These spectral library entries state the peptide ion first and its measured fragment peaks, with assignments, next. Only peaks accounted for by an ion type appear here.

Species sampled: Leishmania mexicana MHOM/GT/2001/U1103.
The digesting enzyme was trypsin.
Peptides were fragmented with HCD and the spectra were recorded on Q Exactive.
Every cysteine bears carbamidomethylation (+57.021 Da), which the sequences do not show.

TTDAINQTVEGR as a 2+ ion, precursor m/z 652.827
185.092 21 b2-H2O
187.071 4 internal DA
189.087 2 internal TD-CO
199.071 3 internal TD-H2O
201.123 3 internal TV
203.102 16 b2
215.115 4 y2-NH3
217.082 12 internal TD
228.135 4 internal IN
232.140 30 y2
243.109 8 internal NQ
270.108 3 internal TDA-H2O
288.119 12 internal TDA
300.119 27 b3-H2O
300.154 3 internal DAI
318.129 44 b3
344.156 8 y3-NH3
361.181 17 y3
371.156 9 b4-H2O
389.166 23 b4
460.252 11 y4
561.299 29 y5
671.352 6 y6-H2O
672.336 8 y6-NH3
689.358 21 y6
785.391 4 y7-H2O
786.375 17 y7-NH3
803.400 100 y7
899.463 5 y8-NH3
916.484 38 y8
970.502 3 y9-NH3
987.522 27 y9
1085.520 5 y10-NH3
1102.548 42 y10
Chance of being right: 99%

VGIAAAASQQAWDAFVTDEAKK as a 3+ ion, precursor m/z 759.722
185.128 16 internal IA
200.103 15 internal QA
200.139 22 internal AK
214.118 38 internal AAA
216.098 37 internal SQ
217.082 16 internal TD
242.150 54 internal GIA
257.124 20 internal QQ
270.182 40 b3
275.207 24 y2
285.156 16 internal AAAA
302.114 20 internal WD
313.186 28 internal GIAA
313.222 16 a4
316.113 13 internal DEA
334.138 14 internal DAF
341.219 18 b4
344.158 22 internal SQQ
346.125 18 internal TDE
346.244 36 y3
358.174 13 internal AASQ
373.150 22 internal AWD
412.257 11 b5
415.195 30 internal ASQQ
417.161 23 internal TDEA
475.287 39 y4
590.310 32 y5
691.362 100 y6
790.431 59 y7
937.493 51 y8
1008.540 79 y9
1123.559 96 y10
1309.643 90 y11
1380.677 67 y12
1491.712 28 y13-NH3
1508.730 26 y13
Chance of being right: 99%

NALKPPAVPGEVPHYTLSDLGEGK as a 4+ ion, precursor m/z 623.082
186.088 25 b2
186.124 14 y2-H2O
187.108 14 y2-NH3
204.134 46 y2
266.150 38 internal PPA
268.165 5 internal PAV
271.176 6 a3
284.124 100 internal PGE
286.138 5 internal GEV
299.171 53 b3
315.167 15 y3-H2O
333.177 5 y3
365.219 48 internal PPAV
383.192 47 internal VPGE
390.198 33 y4
394.245 31 internal KPPA
398.182 13 internal PHY
480.244 15 internal PGEVP
499.229 13 internal PHYT
503.282 42 y5
524.320 19 b5
610.305 10 y11 2+
617.300 19 internal PGEVPH
658.828 13 y12 2+
659.329 14 y12 2+ isotope
692.408 73 b7
705.338 34 y7
791.473 11 b8
818.427 25 y8
849.926 5 y16 2+
919.475 30 y9
1082.540 34 y10
1316.642 44 y12
Chance of being right: 99%

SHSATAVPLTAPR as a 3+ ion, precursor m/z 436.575
183.149 44 internal PL-CO
197.104 7 a2
207.088 7 b2-H2O
211.143 18 internal PL
225.098 48 b2
255.145 48 y2-NH3
272.172 18 y2
294.120 6 b3-H2O
296.136 3 internal HSA
312.130 17 b3
318.695 7 y6-H2O 2+
326.182 7 y3-NH3
327.698 3 y6 2+
343.209 12 y3
365.156 7 b4-H2O
383.167 8 b4
444.256 100 y4
466.203 25 b5-H2O
484.217 11 b5
527.260 7 a6
537.242 36 b6-H2O
539.333 8 y5-H2O
555.252 31 b6
557.341 56 y5
636.312 4 b7-H2O
654.397 77 y6
735.455 15 y7-H2O
Chance of being right: 99%

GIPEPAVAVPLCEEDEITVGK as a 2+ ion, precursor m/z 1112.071
186.124 6 y2-H2O
204.134 15 y2
240.171 12 a3
268.165 68 b3
303.202 6 y3
324.156 15 internal PEP
339.203 100 internal PAVA
371.174 15 internal PLC
395.192 39 internal PEPA
404.250 18 y4
419.123 8 internal CEE
438.271 33 internal PAVAV
466.266 15 a5
494.261 25 b5
500.216 15 internal PLCE
517.335 9 y5
534.152 6 internal CEED
537.301 10 a6
565.298 32 b6
629.261 23 internal PLCEE
636.372 9 a7
646.373 14 y6
664.366 19 b7
744.285 30 internal PLCEED
761.403 6 y7
1019.488 6 y9
1179.518 8 y10
1371.640 8 y12-H2O
1389.658 96 y12
1559.760 15 y14
1826.918 7 y17
Chance of being right: 99%

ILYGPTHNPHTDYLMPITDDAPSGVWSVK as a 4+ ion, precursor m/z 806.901
199.180 22 a2
227.175 11 b2
242.113 11 internal PSG
246.181 7 y2
294.181 11 internal PIT-H2O
312.191 17 internal PIT
332.109 27 internal TDD
333.213 9 y3
341.182 19 internal PSGV
427.219 9 internal PITD
430.236 8 y8 2+
519.293 33 y4
542.244 25 internal PITDD
614.289 19 internal PSGVWS
657.361 8 y6-H2O
673.829 29 b12 2+
675.383 18 y6
755.354 33 b13 2+
755.858 50 b13 2+ isotope
762.418 36 y7
811.903 43 b14 2+
859.464 100 y8
877.418 8 b15 2+
896.459 8 b8
930.504 9 y9
1261.613 9 y12
1262.618 9 y12 isotope
Chance of being right: 99%